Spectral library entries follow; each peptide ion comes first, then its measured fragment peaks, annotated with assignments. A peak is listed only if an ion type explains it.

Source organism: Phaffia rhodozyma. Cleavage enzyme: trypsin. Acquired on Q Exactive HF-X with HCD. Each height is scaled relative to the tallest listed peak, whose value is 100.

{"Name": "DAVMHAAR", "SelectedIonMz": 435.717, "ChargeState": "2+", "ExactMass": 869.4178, "peaks": {"110.072": [31, "immonium H"], "158.093": [5, "y1-NH3"], "159.076": [42, "a2"], "175.119": [39, "y1"], "187.071": [62, "b2"], "227.629": [38, "y4++"], "246.156": [10, "y2"], "258.145": [17, "a3"], "286.140": [30, "b3"], "293.150": [35, "y5++"], "317.193": [31, "y3"], "340.144": [4, "int(MHA)"], "342.684": [21, "y6++"], "378.202": [10, "y7++"], "454.252": [81, "y4"], "585.292": [100, "y5"], "684.362": [25, "y6"]}}
ID confidence: confident

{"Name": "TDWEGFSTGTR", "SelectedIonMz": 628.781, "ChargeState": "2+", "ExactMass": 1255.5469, "peaks": {"120.081": [12, "immonium F"], "159.076": [4, "int(TG)"], "159.092": [100, "immonium W"], "175.119": [17, "y1"], "189.087": [10, "a2"], "217.082": [16, "b2"], "258.159": [5, "y2-H2O"], "274.118": [7, "int(DW-CO)"], "288.134": [5, "int(WE-CO)"], "302.113": [6, "int(DW)"], "316.130": [9, "int(WE)"], "333.189": [9, "y3"], "373.151": [4, "int(WEG)"], "385.149": [6, "b3-H2O"], "403.162": [11, "b3"], "434.236": [9, "y4"], "512.229": [7, "y9-NH3++"], "521.268": [24, "y5"], "532.201": [3, "b4"], "668.337": [15, "y6"], "725.357": [95, "y7"], "836.388": [9, "y8-H2O"], "854.400": [55, "y8"], "1040.483": [20, "y9"], "1155.499": [3, "y10"]}}
ID confidence: confident